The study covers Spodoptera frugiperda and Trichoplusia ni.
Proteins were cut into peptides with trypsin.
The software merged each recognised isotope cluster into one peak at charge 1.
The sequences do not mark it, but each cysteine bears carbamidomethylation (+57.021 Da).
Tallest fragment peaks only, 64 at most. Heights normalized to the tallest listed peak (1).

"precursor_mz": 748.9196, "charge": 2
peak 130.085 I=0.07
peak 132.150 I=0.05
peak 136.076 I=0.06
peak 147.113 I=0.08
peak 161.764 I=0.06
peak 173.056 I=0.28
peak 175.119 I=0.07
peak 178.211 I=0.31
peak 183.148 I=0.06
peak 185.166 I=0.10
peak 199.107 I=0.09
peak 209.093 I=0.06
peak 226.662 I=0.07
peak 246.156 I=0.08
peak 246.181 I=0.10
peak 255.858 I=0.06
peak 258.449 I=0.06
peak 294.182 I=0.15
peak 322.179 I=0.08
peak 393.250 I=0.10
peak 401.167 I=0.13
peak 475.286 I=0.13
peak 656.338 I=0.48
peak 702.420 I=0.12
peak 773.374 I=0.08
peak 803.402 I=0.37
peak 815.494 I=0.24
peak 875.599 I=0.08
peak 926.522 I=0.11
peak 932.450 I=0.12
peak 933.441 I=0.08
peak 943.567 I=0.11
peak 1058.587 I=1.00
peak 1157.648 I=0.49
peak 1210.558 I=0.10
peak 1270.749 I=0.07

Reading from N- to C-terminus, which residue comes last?
K = lysine.

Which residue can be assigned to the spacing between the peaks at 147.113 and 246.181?
A residue mass of 99.068, that of valine (V), matches the observed gap of 99.068.

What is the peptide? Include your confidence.
EPIVDQLNLTQVK 0.99

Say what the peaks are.
| m/z | ion |
|---|---|
| 130.085 | y1-NH3 |
| 147.113 | y1 |
| 199.107 | a2 |
| 209.093 | b2-H2O |
| 246.181 | y2 |
| 322.179 | b3-H2O |
| 475.286 | y4 |
| 702.420 | y6 |
| 815.494 | y7 |
| 926.522 | y8-NH3 |
| 943.567 | y8 |
| 1058.587 | y9 |
| 1157.648 | y10 |
| 1270.749 | y11 |

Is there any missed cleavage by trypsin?
None were missed.

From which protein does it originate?
Kinesin-related protein 4-like (LOC113502691, A0A7E5WHH8, Trichoplusia ni), residues 1288 to 1300 (shared; other genes: 1).

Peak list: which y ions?
y1, y2, y4, y6, y7, y8, y9, y10 and y11.